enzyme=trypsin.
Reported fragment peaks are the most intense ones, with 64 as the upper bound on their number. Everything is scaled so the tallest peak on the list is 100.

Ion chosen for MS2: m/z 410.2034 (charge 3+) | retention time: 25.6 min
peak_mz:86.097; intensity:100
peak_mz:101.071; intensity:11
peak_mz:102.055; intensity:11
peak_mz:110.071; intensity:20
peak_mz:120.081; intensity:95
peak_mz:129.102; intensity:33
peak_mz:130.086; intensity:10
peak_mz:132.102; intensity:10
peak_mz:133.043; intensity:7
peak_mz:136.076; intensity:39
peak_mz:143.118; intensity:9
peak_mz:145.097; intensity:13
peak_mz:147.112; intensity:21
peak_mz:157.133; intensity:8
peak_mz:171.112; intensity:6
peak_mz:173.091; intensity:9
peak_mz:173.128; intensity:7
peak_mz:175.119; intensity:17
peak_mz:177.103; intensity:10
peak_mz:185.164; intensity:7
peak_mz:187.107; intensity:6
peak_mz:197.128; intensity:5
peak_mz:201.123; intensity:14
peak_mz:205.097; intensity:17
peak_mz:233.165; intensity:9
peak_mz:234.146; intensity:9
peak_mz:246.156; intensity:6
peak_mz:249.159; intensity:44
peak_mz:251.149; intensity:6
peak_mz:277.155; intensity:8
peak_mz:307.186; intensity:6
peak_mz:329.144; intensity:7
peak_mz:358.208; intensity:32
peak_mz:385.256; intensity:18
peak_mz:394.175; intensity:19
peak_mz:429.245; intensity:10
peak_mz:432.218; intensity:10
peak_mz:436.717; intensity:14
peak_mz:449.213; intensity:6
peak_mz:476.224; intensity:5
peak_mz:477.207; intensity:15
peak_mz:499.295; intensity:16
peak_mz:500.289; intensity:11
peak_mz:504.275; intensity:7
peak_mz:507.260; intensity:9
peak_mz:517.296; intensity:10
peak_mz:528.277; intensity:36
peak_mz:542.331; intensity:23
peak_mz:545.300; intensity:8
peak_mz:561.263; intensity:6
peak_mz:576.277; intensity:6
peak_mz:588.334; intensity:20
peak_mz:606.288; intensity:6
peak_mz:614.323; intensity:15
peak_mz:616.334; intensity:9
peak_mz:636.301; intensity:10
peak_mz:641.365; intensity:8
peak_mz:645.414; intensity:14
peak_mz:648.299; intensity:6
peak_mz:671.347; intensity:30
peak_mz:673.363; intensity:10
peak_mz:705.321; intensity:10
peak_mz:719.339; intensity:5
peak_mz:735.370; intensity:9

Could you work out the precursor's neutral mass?
1227.588 Da, i.e. (m/z − 1.00728) × 3.

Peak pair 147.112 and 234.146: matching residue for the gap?
The difference is 87.034, which corresponds to serine (S), residue mass 87.032.

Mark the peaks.
147.112  y1
234.146  y2
394.175  y3
507.260  y4
636.301  y5
735.370  y6
436.717  y7 2+
129.102  y1-H2O
130.086  y1-NH3
476.224  b4-H2O
477.207  b4-NH3
576.277  b5-NH3
705.321  b6-NH3
101.071  a1
86.097  immonium L/I
102.055  immonium E
110.071  immonium H
133.043  immonium C(cam)

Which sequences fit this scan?
QDIHVEIC[Carbamidomethyl]SK (0.99)
Looks chimeric with: FGDNPIR/2 at m/z 409.71, with y1 175.119, b2 205.097, y3 385.256, y4 499.295, y5 614.323, y6 671.347